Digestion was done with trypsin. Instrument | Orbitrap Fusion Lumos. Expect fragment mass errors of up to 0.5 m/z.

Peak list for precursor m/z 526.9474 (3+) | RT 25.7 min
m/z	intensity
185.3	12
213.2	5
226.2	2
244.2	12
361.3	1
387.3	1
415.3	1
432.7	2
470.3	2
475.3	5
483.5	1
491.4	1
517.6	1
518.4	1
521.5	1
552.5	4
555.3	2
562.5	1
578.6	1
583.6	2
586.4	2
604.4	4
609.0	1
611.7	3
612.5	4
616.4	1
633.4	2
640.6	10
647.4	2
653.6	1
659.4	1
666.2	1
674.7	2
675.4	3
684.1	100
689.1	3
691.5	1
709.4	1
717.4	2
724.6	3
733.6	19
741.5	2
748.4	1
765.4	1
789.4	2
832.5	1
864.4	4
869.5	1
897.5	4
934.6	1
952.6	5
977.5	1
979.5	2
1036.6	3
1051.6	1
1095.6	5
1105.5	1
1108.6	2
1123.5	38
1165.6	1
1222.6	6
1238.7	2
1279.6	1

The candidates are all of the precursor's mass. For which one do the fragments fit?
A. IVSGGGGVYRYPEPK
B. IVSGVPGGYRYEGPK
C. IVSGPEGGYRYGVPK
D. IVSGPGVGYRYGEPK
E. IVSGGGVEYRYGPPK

It is A, IVSGGGGVYRYPEPK.

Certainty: confident
Peak assignments: a2 185.3, b2 213.2, y2-H2O 226.2, y2 244.2, y4 470.3, y11^2+ 611.7, y12^2+ 640.6, y13^2+ 684.1, y14-H2O^2+ 724.6, y14^2+ 733.6, y7 952.6, y8 1051.6, y11 1222.6